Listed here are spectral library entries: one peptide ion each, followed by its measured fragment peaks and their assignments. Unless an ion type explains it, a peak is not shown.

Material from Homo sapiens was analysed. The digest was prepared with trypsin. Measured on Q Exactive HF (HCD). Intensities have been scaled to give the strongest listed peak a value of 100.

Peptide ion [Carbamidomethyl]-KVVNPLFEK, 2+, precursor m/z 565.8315
Masse 945.552 Int. 7 [y8]
Masse 846.472 Int. 19 [y7]
Masse 747.404 Int. 7 [y6]
Masse 708.444 Int. 7 [b6]
Masse 680.447 Int. 2 [a6]
Masse 633.362 Int. 15 [y5]
Masse 595.358 Int. 4 [b5]
Masse 498.304 Int. 13 [b4]
Masse 481.273 Int. 3 [b4-NH3]
Masse 424.258 Int. 4 [int VNPL]
Masse 423.226 Int. 17 [y3]
Masse 384.260 Int. 4 [b3]
Masse 374.208 Int. 13 [y6++]
Masse 366.250 Int. 2 [b3-H2O]
Masse 358.213 Int. 2 [int PLF]
Masse 325.189 Int. 2 [int NPL]
Masse 298.181 Int. 3 [b5++]
Masse 276.155 Int. 8 [y2]
Masse 268.166 Int. 8 [b2-NH3]
Masse 258.145 Int. 12 [y2-H2O]
Masse 257.197 Int. 6 [a2]
Masse 186.124 Int. 7 [b1]
Masse 147.113 Int. 25 [y1]
Masse 130.087 Int. 13 [y1-NH3]
Masse 129.102 Int. 100 [y1-H2O]
Masse 120.081 Int. 18 [imm F]
Masse 102.055 Int. 6 [imm E]
Masse 101.108 Int. 3 [imm K]
Masse 87.056 Int. 12 [imm N]
Masse 86.097 Int. 56 [imm L/I]
Masse 84.081 Int. 38 [imm K-NH3]
Masse 84.045 Int. 13 [imm E-H2O]
Reliability: 0.90

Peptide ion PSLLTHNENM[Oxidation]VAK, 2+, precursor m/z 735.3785
Masse 1323.631 Int. 6 [b12]
Masse 1285.658 Int. 4 [y11]
Masse 1259.635 Int. 6 [b12-CH4SO]
Masse 1252.596 Int. 9 [b11]
Masse 1221.661 Int. 4 [y11-CH4SO]
Masse 1172.569 Int. 16 [y10]
Masse 1153.536 Int. 11 [b10]
Masse 1108.577 Int. 14 [y10-CH4SO]
Masse 1089.540 Int. 13 [b10-CH4SO]
Masse 1059.490 Int. 52 [y9]
Masse 1041.477 Int. 5 [y9-H2O]
Masse 1006.505 Int. 11 [b9]
Masse 995.490 Int. 39 [y9-CH4SO]
Masse 958.442 Int. 39 [y8]
Masse 894.444 Int. 28 [y8-CH4SO]
Masse 892.451 Int. 9 [b8]
Masse 821.383 Int. 27 [y7]
Masse 763.407 Int. 5 [b7]
Masse 757.387 Int. 19 [y7-CH4SO]
Masse 726.372 Int. 20 [precursor-H2O++]
Masse 707.343 Int. 7 [y6]
Masse 703.376 Int. 100 [precursor-CH4SO++]
Masse 686.849 Int. 15 [y12++]
Masse 677.841 Int. 5 [y12-H2O++]
Masse 654.851 Int. 14 [y12-CH4SO++]
Masse 643.336 Int. 18 [y11++]
Masse 631.352 Int. 6 [b6-H2O]
Masse 626.803 Int. 6 [b11++]
Masse 611.333 Int. 7 [y11-CH4SO++]
Masse 586.791 Int. 10 [y10++]
Masse 577.270 Int. 45 [b10++]
Masse 568.760 Int. 10 [b10-NH3++]
Masse 568.261 Int. 7 [b10-H2O++]
Masse 530.249 Int. 12 [y9++]
Masse 514.297 Int. 4 [y5-CH4SO]
Masse 512.307 Int. 7 [b5]
Masse 503.752 Int. 18 [b9++]
Masse 498.247 Int. 6 [y9-CH4SO++]
Masse 494.300 Int. 11 [b5-H2O]
Masse 479.728 Int. 7 [y8++]
Masse 447.722 Int. 4 [y8-CH4SO++]
Masse 411.261 Int. 15 [b4]
Masse 383.267 Int. 19 [a4]
Masse 317.218 Int. 11 [y3]
Masse 298.177 Int. 58 [b3]
Masse 280.166 Int. 41 [b3-H2O]
Masse 218.150 Int. 36 [y2]
Masse 201.124 Int. 12 [y2-NH3]
Masse 200.139 Int. 7 [y2-H2O]
Masse 185.092 Int. 34 [b2]
Masse 167.081 Int. 19 [b2-H2O]
Masse 157.097 Int. 8 [a2]
Masse 147.113 Int. 27 [y1]
Masse 130.086 Int. 12 [y1-NH3]
Masse 129.102 Int. 34 [y1-H2O]
Masse 110.072 Int. 12 [imm H]
Masse 102.055 Int. 5 [imm E]
Reliability: 0.99